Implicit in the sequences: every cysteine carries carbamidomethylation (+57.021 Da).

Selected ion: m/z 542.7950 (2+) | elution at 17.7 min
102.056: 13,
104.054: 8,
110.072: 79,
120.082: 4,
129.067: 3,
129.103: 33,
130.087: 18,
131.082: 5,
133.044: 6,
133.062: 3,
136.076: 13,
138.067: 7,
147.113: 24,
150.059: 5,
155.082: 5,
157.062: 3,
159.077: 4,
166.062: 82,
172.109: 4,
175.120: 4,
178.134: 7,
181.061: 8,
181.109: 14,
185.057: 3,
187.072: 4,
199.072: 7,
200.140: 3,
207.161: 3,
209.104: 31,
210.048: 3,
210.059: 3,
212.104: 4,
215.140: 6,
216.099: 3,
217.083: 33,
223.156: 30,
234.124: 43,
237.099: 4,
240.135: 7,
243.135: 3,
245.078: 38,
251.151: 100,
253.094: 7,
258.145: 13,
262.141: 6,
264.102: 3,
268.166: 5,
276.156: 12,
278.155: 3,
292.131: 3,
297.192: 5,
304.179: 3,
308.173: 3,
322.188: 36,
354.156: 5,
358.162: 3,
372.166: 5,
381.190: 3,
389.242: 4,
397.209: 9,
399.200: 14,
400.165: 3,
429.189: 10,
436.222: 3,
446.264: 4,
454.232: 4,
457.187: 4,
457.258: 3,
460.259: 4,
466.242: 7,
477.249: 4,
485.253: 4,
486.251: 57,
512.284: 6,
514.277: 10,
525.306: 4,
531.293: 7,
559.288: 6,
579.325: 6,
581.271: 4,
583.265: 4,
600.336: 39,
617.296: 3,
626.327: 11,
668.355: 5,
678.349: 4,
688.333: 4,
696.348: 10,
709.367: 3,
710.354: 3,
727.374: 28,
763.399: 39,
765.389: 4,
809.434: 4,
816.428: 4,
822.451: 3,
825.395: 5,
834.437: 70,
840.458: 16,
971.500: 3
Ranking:
- IHAYGPGLEK (prob. 99%)
Molecular formula: C50H77N13O14
Mass error: +3.8 ppm
Matched intensity: 59%
Cleavages seen: 8 of 9
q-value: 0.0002
Labelled peaks: immonium E = 102.06; immonium H = 110.07; y1-H2O = 129.10; y1-NH3 = 130.09; immonium Y = 136.08; y1 = 147.11; internal GP = 155.08; internal HA-CO = 181.11; internal HA = 209.10; internal GPG = 212.10; internal LE-CO = 215.14; a2 = 223.16; internal LE = 243.14; b2 = 251.15; y2-H2O = 258.15; internal PGL = 268.17; y2 = 276.16; internal AYG = 292.13; b3-H2O = 304.18; b3 = 322.19; internal HAY = 372.17; y3 = 389.24; internal PGLE = 397.21; internal HAYG = 429.19; y4 = 446.26; a4 = 457.26; y9-H2O^2 = 477.25; b4 = 485.25; y9^2 = 486.25; y5-H2O = 525.31; y6 = 600.34; a7 = 668.36; b7 = 696.35; y7 = 763.40; b8 = 809.43; y8-H2O = 816.43; y8 = 834.44; y9 = 971.50

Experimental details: The biological material was derived from Actinia fragacea. Experimental condition: extract: SDT buffer protein extract, trypsin digest. The peptides result from digestion with trypsin. Fragmentation: HCD; instrument: Q Exactive HF.